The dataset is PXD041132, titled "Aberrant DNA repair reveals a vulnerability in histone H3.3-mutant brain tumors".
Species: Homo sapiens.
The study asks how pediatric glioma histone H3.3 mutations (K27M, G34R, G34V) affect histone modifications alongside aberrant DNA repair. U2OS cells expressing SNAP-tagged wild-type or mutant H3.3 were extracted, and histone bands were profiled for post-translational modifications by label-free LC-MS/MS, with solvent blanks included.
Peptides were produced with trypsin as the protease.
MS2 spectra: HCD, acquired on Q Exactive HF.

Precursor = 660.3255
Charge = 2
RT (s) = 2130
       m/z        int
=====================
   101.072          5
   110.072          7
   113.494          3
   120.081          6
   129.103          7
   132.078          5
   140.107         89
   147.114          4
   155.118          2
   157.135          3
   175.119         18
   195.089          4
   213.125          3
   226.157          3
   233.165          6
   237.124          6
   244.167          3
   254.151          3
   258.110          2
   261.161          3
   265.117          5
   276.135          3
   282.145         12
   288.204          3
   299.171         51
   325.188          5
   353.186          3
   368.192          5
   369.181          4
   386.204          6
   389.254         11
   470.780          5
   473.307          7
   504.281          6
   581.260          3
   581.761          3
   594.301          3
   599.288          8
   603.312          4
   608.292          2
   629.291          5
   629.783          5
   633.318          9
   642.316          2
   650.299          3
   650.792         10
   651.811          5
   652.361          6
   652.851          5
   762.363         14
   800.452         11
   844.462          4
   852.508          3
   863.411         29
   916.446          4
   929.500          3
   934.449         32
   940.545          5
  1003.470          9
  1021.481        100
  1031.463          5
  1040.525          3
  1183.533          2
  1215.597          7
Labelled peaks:
175.119 y1
288.204 y2
389.254 y3
504.281 y4
633.318 y5
762.363 y6
863.411 y7
934.449 y8
1021.481 y9
299.171 b2
386.204 b3
916.446 y8-H2O
1003.470 y9-H2O
594.301 y10-H2O^2
282.145 b2-NH3
368.192 b3-H2O
369.181 b3-NH3
651.811 precursor-NH3^2
Candidates:
1. NK[+56.0262]SATEEDTIR (90%)
Molecular formula: C53H90N16O23
Theoretical neutral mass: 1318.6365 Da
Precursor error: -0.0 ppm
Matched intensity: 52%
Bonds covered: 9 of 10
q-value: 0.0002
Protein: LYR motif-containing protein 2 (LYRM2, Q9NU23)
Position in protein: 56-66
Measured neutral mass: 1318.636 Da
Residues the ladder does not order: N1-K2